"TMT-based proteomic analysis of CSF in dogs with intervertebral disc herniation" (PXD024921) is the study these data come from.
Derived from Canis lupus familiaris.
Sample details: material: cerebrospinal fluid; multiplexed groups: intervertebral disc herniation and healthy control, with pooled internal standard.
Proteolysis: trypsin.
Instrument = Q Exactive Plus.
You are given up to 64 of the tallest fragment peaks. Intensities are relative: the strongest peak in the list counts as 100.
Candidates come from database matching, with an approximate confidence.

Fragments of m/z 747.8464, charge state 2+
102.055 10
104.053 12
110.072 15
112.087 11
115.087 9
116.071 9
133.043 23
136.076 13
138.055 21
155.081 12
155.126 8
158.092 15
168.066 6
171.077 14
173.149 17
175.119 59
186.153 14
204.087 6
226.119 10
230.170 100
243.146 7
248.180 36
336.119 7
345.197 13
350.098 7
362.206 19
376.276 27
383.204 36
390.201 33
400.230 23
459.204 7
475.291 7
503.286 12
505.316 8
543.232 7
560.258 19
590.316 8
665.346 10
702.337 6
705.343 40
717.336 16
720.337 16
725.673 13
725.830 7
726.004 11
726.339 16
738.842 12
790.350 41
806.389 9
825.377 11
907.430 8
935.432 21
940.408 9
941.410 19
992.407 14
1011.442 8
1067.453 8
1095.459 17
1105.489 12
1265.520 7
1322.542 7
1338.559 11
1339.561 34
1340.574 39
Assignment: [TMT6plex]-C[Carbamidomethyl]LSDTEC[Carbamidomethyl]PGAR [0.99]
Mods: a TMT 6/10/11-plex tag on the N-terminus, carbamidomethylation on C1 and carbamidomethylation on C7 | Calculated mass: 1493.6806 Da | Explained intensity: 51% | Cleavages seen: 8 of 10 | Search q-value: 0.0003 | Protein match: Peptidase inhibitor 3 (PI3, D3DMB4) | Location: 82-92 | Observed mass: 1493.678 Da | Residues whose order the peaks leave open: P8-A10
Fragment assignments:
- 102.055: immonium E
- 112.087: immonium R-NH3
- 133.043: immonium C(cam)
- 158.092: y1-NH3
- 175.119: y1
- 226.119: int PGA
- 230.170: intact tag
- 362.206: a1
- 383.204: y4-NH3
- 390.201: b1
- 400.230: y4
- 475.291: a2
- 503.286: b2
- 543.232: y5-NH3
- 560.258: y5
- 590.316: b3
- 705.343: b4
- 738.842: p-H2O++
- 790.350: y7
- 806.389: b5
- 935.432: b6
- 992.407: y9
- 1095.459: b7
- 1105.489: y10